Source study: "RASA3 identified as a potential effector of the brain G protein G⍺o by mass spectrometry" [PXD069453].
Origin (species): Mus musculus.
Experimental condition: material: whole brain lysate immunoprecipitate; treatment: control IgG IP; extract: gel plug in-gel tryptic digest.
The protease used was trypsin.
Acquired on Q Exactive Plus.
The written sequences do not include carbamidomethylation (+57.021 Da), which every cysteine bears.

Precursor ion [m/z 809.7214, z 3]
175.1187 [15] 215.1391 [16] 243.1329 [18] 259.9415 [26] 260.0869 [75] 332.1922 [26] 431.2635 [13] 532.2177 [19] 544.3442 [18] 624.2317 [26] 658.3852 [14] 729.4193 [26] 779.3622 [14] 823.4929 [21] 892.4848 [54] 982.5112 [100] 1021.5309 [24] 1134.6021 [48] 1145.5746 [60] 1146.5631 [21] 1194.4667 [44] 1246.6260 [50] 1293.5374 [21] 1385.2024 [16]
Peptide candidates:
1) NHQEDPSEEAGVLEYANLVGQK (confidence 90%)
Molecular formula: C103H159N29O39 | Bonds covered: 10 of 21 | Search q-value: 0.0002 | Source protein: Arginyl-tRNA--protein transferase 1 (Ate1, Q9Z2A5) | Protein's organism: Mus musculus | Precursor neutral mass: 2426.142 Da | Order not fixed by the main ion series: N1-D5, P6-G11, G20-K22
Annotation: 215.14 int. LE-28, 243.13 int. LE, 332.19 y3, 431.26 y4, 544.34 y5, 624.23 b5, 658.39 y6, 729.42 y7, 892.48 y8, 1021.53 y9, 1134.60 y10, 1194.47 b11, 1293.54 b12